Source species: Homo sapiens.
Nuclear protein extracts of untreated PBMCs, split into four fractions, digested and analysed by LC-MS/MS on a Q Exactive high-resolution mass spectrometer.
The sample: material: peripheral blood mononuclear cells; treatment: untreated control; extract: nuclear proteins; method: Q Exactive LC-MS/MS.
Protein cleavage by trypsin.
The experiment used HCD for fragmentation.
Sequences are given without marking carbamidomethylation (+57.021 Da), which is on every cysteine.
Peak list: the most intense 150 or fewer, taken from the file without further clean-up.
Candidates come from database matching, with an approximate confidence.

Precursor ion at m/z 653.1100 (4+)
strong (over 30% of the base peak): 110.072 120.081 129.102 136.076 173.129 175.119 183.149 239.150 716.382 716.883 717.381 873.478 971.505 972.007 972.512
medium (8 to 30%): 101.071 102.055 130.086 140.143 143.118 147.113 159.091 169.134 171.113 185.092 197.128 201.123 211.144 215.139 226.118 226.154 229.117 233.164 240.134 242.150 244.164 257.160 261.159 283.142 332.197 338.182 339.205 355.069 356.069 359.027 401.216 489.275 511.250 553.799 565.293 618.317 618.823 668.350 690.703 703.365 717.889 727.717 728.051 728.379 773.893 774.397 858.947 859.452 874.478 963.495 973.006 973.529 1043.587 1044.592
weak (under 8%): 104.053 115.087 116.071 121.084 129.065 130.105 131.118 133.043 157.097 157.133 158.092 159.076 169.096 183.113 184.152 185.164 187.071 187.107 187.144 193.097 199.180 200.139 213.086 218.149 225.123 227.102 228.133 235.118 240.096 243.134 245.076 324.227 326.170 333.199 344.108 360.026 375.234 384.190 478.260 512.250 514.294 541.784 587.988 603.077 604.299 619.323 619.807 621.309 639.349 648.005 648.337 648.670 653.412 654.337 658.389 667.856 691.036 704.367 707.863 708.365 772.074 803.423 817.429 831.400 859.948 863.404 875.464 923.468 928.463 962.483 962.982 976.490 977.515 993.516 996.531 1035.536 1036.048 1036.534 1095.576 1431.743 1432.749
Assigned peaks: 175.119 (y1 +R) | 338.182 (y2 +Y) | 993.516 (y7) | 553.799 (y8 2+ +I) | 618.317 (y9 2+ +E) | 667.856 (y10 2+ +V) | 1431.743 (y11 +P) | 716.382 (y11 2+) | 773.893 (y12 2+ +D) | 858.947 (y14 2+ +GL) | 971.505 (y16 2+ +PQ) | 648.005 (y16 3+) | 1035.536 (y17 2+ +K) | 690.703 (y17 3+) | 803.423 (y20 3+ +PIQ) | 201.123 (b2 +IS) | 158.092 (y1-NH3) | 863.404 (y6-NH3) | 976.490 (y7-NH3) | 707.863 (y11-NH3 2+) | 183.113 (b2-H2O) | 173.129 (a2) | 283.142 (internal PQG) | 326.170 (internal LDP) | 339.205 (internal PIQ) | 511.250 (internal PQGLD) | 101.071 (Imm-Q) | 102.055 (Imm-E) | 136.076 (Imm-Y) | 512.250 (internal PQGLD 13C) | 618.823 (y9 2+ 13C) | 619.323 (y9 2+ 13C2) | 648.337 (y16 3+ 13C) | 648.670 (y16 3+ 13C2) | 691.036 (y17 3+ 13C) | 708.365 (y11-NH3 2+ 13C) | 716.883 (y11 2+ 13C) | 717.381 (y11 2+ 13C2) | 717.889 (y11 2+ 13C3) | 774.397 (y12 2+ 13C) | 859.452 (y14 2+ 13C) | 859.948 (y14 2+ 13C2) | 972.007 (y16 2+ 13C) | 972.512 (y16 2+ 13C2) | 973.006 (y16 2+ 13C3) | 1432.749 (y11 13C)
Call: ISPIQKPQGLDPVEILQEREYR via the M+1 peak
ID confidence: fairly high
Modified residues: none
Formula: C116H190N32O36
Organism: Homo sapiens
Neutral mass: 2608.411 Da (M+1 peak)
Order not shown by the fragments: I1-S2, P3-Q5, P7-Q8, G9-L10, L16-E20